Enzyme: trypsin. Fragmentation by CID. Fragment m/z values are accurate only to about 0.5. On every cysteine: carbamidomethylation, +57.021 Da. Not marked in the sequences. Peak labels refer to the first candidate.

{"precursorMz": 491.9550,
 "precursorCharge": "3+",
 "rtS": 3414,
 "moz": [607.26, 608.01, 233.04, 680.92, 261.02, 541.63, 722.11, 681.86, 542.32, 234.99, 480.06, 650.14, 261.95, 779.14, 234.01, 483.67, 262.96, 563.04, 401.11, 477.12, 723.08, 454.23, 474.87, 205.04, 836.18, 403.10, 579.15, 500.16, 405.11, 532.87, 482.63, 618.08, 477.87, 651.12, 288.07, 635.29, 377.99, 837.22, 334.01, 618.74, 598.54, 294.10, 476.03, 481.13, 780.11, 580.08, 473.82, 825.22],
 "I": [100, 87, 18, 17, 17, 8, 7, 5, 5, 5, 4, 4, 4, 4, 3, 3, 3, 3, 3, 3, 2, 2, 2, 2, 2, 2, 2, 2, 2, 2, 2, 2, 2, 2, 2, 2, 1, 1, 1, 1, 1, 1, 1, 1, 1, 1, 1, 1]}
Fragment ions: 607.26 (y10++); 680.92 (y11++ +F); 261.02 (b2 +LF); 233.04 (a2)
ID: LFMEKPEVVLLR (confidence 99%)
PTMs: none; Elemental formula: C69H116N16O17S; Calculated mass: 1472.8425 Da; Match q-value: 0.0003; Residues the ladder does not order: M3-R12